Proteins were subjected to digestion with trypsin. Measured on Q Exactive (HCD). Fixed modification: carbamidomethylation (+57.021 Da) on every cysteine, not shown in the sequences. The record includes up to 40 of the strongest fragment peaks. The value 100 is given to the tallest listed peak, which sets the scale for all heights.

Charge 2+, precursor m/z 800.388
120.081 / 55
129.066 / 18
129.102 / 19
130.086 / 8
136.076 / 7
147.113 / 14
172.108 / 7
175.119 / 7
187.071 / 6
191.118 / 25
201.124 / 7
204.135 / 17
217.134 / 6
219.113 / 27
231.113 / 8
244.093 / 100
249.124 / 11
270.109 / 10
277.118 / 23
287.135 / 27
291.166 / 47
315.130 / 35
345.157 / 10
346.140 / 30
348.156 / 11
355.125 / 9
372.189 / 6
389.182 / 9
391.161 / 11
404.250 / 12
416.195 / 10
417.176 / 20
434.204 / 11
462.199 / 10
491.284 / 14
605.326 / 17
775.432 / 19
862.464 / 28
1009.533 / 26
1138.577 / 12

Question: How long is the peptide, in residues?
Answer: The peptide has 16 residues.

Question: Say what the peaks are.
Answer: 147.113 (y1+ +K), 204.135 (y2+ +G), 291.166 (y3+ +S), 404.250 (y4+ +L), 491.284 (y5+ +S), 605.326 (y6+ +N), 775.432 (y8+ +GL), 862.464 (y9+ +S), 1009.533 (y10+ +F), 1138.577 (y11+ +E), 129.066 (b2+ +AG), 244.093 (b3+ +D), 315.130 (b4+ +A), 462.199 (b5+ +F), 129.102 (y1-H2O+), 130.086 (y1-NH3+), 287.135 (a4+), 434.204 (a5+), 187.071 (DA internal), 191.118 (AF-CO internal), 201.124 (SL internal), 219.113 (AF internal), 249.124 (FE-CO internal), 277.118 (FE internal), 348.156 (AFE internal), 372.189 (SGLN internal), 391.161 (GDAF internal), 120.081 (immonium F)

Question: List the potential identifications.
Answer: AGDAFEFSGLNSLSGK (confidence 99%)